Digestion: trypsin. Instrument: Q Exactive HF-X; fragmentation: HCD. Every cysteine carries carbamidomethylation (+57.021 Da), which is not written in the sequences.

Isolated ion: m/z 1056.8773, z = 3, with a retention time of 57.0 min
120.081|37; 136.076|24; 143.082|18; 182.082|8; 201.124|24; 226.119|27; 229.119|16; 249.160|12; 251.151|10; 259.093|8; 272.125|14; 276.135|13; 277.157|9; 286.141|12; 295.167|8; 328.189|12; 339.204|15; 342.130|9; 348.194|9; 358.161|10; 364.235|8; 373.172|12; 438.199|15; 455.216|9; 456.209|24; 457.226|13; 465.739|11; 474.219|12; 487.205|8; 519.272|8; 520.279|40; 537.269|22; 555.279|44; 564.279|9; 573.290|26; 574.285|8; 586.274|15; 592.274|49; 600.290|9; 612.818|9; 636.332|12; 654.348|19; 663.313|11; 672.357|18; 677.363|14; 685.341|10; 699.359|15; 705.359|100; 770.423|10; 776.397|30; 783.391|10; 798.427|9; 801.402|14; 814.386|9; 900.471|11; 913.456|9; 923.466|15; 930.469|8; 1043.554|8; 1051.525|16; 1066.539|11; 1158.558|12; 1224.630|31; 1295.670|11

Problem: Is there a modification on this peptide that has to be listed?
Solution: No, there is none to report.

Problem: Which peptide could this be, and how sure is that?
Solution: AAETTVVEVEEIVDIGAFAPEDIHIPQIY, probability 99%

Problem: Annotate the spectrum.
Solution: 120.081 -> imm F, 136.076 -> imm Y, 143.082 -> b2, 182.082 -> y1, 272.125 -> b3, 276.135 -> internal GAF, 277.157 -> y2-H2O, 286.141 -> internal DIG, 295.167 -> y2, 328.189 -> internal VVE, 339.204 -> internal IPQ, 342.130 -> internal PED, 358.161 -> internal EVE, 364.235 -> internal IHI, 373.172 -> b4, 455.216 -> internal PEDI, 456.209 -> b5-H2O, 474.219 -> b5, 487.205 -> internal EVEE, 520.279 -> y4, 555.279 -> b6-H2O, 573.290 -> b6, 592.274 -> internal PEDIH, 612.818 -> y10 2+, 654.348 -> b7-H2O, 672.357 -> b7, 705.359 -> internal PEDIHI, 770.423 -> y6, 783.391 -> b8-H2O, 801.402 -> b8, 900.471 -> b9, 1158.558 -> b11, 1224.630 -> y10, 1295.670 -> y11

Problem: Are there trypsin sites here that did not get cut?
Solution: No site was missed.

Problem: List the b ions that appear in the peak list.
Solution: b2, b3, b4, b5, b6, b7, b8, b9 and b11.

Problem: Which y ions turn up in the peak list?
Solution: y1, y2, y4, y6, y10 and y11.

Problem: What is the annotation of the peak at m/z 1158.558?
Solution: That peak, m/z 1158.558, is b11: the first 11 residues (AAETTVVEVEE), charge 1+.